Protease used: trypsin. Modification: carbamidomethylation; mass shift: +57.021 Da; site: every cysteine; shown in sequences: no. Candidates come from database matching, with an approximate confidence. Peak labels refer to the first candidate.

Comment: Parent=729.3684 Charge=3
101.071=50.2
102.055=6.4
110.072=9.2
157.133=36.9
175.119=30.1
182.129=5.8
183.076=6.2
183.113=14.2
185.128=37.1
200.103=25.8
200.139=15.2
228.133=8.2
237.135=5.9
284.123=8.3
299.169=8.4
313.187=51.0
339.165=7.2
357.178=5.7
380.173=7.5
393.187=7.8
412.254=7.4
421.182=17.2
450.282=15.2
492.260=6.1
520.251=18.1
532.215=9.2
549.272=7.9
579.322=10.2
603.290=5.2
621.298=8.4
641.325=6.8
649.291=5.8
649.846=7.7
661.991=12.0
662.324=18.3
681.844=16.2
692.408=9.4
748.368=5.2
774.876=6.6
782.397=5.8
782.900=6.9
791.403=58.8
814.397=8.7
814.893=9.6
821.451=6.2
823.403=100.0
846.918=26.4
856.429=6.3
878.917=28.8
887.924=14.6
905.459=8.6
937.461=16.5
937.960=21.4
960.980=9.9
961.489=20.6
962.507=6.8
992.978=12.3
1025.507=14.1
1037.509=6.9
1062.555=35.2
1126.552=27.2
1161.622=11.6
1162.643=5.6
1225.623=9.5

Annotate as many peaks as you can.
y1 +R 175.119, y3 +FK 450.282, y4 +E 579.322, y5 +L 692.408, y6 +E 821.451, y8 +GM[Oxidation] 1025.507, y9 +T 1126.552, y10 +V 1225.623, y11++ +H 681.844, y13++ +GE 774.876, y14++ +P 823.403, y15++ +E 887.924, y16++ +V 937.461, b2 +LA 185.128, b3 +Q 313.187, b4 +V 412.254, y9-CH4SO 1062.555, y10-CH4SO 1161.622, y11-CH4SO++ 649.846, y14-CH4SO++ 791.403, y14-H2O++ 814.397, y14-NH3++ 814.893, y15-H2O++ 878.917, y16-CH4SO++ 905.459, y17-NH3++ 992.978, a2 157.133, int. AQ 200.103, int. QV-CO 200.139, int. QV 228.133, int. HV 237.135, int. EPG 284.123, int. AQV 299.169, int. QVE-H2O 339.165, int. QVE 357.178, int. PGEH 421.182, int. PGEHV 520.251, int. PGEHVT 621.298, Imm-Q 101.071, Imm-E 102.055, Imm-H 110.072, y16++ 13C 937.960

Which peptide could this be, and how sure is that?
- LAQVEPGEHVTGM[Oxidation]ELEFKR - very high

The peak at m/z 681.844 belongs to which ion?
The peak at m/z 681.844 belongs to y11++, i.e. the last 11 residues (HVTGMELEFKR), charge 2+.